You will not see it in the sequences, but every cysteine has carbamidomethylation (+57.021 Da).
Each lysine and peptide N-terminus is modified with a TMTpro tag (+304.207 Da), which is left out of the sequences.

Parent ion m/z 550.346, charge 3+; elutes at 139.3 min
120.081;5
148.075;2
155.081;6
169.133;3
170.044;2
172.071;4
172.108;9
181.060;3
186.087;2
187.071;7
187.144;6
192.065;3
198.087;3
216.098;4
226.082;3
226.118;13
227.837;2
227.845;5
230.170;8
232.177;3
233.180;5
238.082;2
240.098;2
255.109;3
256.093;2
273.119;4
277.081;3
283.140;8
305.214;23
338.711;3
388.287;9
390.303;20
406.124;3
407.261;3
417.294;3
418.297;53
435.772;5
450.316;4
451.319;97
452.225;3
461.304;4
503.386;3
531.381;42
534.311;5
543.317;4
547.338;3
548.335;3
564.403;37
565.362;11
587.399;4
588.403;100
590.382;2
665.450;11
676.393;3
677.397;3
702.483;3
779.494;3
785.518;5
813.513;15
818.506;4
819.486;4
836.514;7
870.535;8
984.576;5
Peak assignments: 451.319: y1, 564.403: y2, 665.450: y3, 779.494: y4, 836.514: y5, 418.297: b1, 531.381: b2, 588.403: b3, 813.513: b5, 870.535: b6, 984.576: b7, 818.506: y5-H2O, 819.486: y5-NH3, 390.303: a1, 503.386: a2, 785.518: a5, 155.081: int GP, 172.071: int GN, 186.087: int QG, 198.087: int NT-H2O, 216.098: int NT, 226.118: int PQ, 255.109: int GNT-H2O, 273.119: int GNT, 283.140: int GPQ, 305.214: intact tag
Putative IDs:
* ILGPQGNTIK, 99%
PTMs: only the fixed ones | Source protein: KH domain-containing, RNA-binding, signal transduction-associated protein 1 (KHDRBS1, Q07666) | Position in protein: 176-185 | Residues whose order the peaks leave open: P4-Q5

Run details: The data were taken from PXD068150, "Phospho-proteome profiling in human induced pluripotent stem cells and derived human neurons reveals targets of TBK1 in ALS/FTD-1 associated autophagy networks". The sample analysed here came from Homo sapiens. Sample details: method: TMTpro 18-plex, Orbitrap HCD MS2. Digestion of the proteins employed trypsin. Fragmentation was carried out by HCD.